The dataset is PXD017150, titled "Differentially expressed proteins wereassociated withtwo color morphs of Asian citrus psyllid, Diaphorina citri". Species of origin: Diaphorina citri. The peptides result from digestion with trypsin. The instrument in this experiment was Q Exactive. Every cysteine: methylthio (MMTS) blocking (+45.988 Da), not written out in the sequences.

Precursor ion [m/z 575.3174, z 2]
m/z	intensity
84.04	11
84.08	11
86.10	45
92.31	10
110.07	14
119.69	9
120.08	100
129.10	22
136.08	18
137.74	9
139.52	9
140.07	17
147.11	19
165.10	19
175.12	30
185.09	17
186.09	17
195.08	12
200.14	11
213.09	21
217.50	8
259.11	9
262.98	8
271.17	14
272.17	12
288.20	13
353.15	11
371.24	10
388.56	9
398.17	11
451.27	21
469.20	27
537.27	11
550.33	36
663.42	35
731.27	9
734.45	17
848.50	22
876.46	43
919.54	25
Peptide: ETANAIVYLR, probability 0.99
Formula: C51H84N14O16 | Bond coverage: 8 of 9 | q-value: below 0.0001 | Measured neutral mass: 1148.620 Da
Identified fragments:
84.04 → immonium E-H2O
86.10 → immonium L/I
136.08 → immonium Y
175.12 → y1
186.09 → int. AN
213.09 → b2-H2O
271.17 → y2-NH3
288.20 → y2
398.17 → b4-H2O
451.27 → y3
469.20 → b5-H2O
550.33 → y4
663.42 → y5
734.45 → y6
848.50 → y7
919.54 → y8